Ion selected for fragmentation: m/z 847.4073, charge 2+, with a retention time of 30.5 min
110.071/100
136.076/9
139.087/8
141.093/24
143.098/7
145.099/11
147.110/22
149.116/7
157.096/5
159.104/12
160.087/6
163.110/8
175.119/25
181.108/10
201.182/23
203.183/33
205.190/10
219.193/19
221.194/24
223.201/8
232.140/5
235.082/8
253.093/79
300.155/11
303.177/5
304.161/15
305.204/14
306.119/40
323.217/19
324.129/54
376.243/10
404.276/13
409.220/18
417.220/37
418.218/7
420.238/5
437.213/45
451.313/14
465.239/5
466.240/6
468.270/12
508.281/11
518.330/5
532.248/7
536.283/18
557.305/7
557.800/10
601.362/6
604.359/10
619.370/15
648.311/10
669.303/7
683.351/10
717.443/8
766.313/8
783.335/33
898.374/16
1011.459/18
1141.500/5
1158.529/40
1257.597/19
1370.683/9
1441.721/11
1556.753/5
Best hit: HDALVFIDNHDNQR 99%
Elemental formula: C72H108N24O24
Mass error: +1.9 ppm
Bonds covered: 12 of 13
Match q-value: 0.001
Matched peaks: 110.07 -> immonium H | 253.09 -> b2+ | 324.13 -> b3+ | 437.21 -> b4+ | 1158.53 -> y9+ | 306.12 -> b3-H2O+ | 417.22 -> y3+ | 175.12 -> y1+ | 1257.60 -> y10+ | 536.28 -> b5+ | 409.22 -> a4+ | 1011.46 -> y8+ | 898.37 -> y7+ | 1441.72 -> y12+ | 300.16 -> internal DAL | 683.35 -> b6+ | 1370.68 -> y11+ | 235.08 -> b2-H2O+ | 669.30 -> y5+ | 532.25 -> y4+ | 1141.50 -> y9-NH3+ | 1556.75 -> y13+ | 303.18 -> y2+

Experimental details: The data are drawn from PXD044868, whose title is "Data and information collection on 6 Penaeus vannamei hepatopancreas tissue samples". The analysed material came from Penaeus vannamei. Sample details: material: hepatopancreas; treatment: white spot syndrome virus infection; time: 12 h post infection. Digestion was done with trypsin. Acquisition was done on Q Exactive HF.